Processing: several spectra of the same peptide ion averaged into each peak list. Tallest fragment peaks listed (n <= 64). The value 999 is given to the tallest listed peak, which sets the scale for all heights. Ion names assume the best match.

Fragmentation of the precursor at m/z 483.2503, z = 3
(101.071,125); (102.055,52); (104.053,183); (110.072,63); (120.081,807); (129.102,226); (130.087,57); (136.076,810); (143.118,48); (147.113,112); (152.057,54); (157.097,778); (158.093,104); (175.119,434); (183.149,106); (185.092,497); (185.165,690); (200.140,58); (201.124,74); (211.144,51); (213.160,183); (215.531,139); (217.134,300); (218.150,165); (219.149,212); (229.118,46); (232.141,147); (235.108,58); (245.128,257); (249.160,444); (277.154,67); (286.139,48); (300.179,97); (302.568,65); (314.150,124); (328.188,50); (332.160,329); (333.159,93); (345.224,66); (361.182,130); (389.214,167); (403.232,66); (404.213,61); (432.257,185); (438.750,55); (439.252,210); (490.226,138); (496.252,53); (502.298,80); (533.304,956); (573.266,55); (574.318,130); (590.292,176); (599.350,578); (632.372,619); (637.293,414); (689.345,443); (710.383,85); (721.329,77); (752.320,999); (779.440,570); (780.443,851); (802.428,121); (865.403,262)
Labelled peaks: 175.119 y1 +R; 389.214 y3 +VD; 502.298 y4 +I; 599.350 y5 +P; 300.179 y5^2+; 200.140 b2 +KA; 590.292 b5 +FNE; 721.329 b6 +M; 158.093 y1-NH3; 710.383 y6-NH3; 573.266 b5-NH3; 328.188 internal IVD; 333.159 internal AFN; 101.071 imm. Q; 102.055 imm. E; 104.053 imm. M; 120.081 imm. F
Shortlist: {"KAFNEMQPIVDR": 0.99}
Elemental formula: C63H102N18O19S
Calculated mass: 1446.7289 Da
Share of listed intensity explained: 21%
Protein: Small ribosomal subunit protein bS20 (rpsT, P0A7U7)
Protein positions: 49-60
Taxon: Escherichia coli
Residues the ladder does not order: K1-A2, F3-E5, V10-D11

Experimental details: Sample: Escherichia coli. Fragmentation mode: HCD.